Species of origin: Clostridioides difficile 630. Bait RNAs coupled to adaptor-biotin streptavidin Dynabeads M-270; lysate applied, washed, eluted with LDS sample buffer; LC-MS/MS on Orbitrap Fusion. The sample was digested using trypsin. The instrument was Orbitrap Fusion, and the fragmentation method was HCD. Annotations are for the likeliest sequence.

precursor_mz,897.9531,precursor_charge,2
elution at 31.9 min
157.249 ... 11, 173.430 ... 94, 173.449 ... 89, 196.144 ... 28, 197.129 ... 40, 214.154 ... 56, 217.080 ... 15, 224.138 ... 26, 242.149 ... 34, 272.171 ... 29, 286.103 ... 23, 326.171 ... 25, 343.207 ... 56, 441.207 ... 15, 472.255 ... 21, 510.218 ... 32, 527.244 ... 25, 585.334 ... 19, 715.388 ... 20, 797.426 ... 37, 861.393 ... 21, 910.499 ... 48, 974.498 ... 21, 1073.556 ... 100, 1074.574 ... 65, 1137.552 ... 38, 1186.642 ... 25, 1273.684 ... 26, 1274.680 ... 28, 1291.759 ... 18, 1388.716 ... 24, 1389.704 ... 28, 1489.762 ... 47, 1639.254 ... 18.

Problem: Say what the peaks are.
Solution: 272.171 [y2] | 343.207 [y3] | 472.255 [y4] | 585.334 [y5] | 974.498 [y8] | 1137.552 [y9] | 242.149 [b2] | 910.499 [y8-CH4SO] | 1073.556 [y9-CH4SO] | 1186.642 [y10-CH4SO] | 224.138 [b2-H2O] | 326.171 [b3-NH3] | 527.244 [b5-H2O] | 214.154 [a2]

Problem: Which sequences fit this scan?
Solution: {"QLTDSIYLM[Oxidation]EIEAPR": "almost certain"}

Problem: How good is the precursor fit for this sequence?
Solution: The calculated value is m/z 897.9508, and the resulting error is +2.6 ppm.

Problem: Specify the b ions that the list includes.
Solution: b2.